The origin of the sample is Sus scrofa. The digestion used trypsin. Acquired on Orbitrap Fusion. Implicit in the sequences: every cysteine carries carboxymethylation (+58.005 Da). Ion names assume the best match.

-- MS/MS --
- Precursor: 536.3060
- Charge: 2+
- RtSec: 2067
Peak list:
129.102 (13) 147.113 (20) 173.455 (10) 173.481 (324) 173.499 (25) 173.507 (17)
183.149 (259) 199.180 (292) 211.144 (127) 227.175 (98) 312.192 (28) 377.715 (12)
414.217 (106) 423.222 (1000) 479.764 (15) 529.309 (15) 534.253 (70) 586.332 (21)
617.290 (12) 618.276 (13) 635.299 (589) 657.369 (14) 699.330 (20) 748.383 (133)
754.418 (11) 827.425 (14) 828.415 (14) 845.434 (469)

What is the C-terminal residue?
Lysine, written K.

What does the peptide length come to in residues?
Residues: 10.

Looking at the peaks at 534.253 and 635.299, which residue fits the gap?
Observed difference: 101.046. Matching residue: threonine (T). Residue mass: 101.048.

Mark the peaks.
147.113 (y1 +K); 534.253 (y5); 635.299 (y6 +T); 748.383 (y7 +I); 845.434 (y8 +P); 423.222 (y8 2+); 479.764 (y9 2+ +L); 227.175 (b2 +LL); 129.102 (y1-H2O); 617.290 (y6-H2O); 618.276 (y6-NH3); 827.425 (y8-H2O); 828.415 (y8-NH3); 414.217 (y8-H2O 2+); 199.180 (a2); 183.149 (int(LP-CO)); 211.144 (int(LP)); 312.192 (int(PIT))

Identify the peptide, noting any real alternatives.
LLPITGNSEK [secure]

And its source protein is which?
Collagen alpha-5(VI) chain (COL6A5, A0A8D1H7U8), residues 1143 to 1152; the same sequence is also encoded elsewhere (other genes: 12).

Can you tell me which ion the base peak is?
The signal at m/z 423.222 is annotated y8 2+: the last 8 residues (PITGNSEK), charge 2+.

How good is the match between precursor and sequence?
The m/z should be 536.3059 in theory, so the error is +0.3 ppm.

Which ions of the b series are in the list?
b2.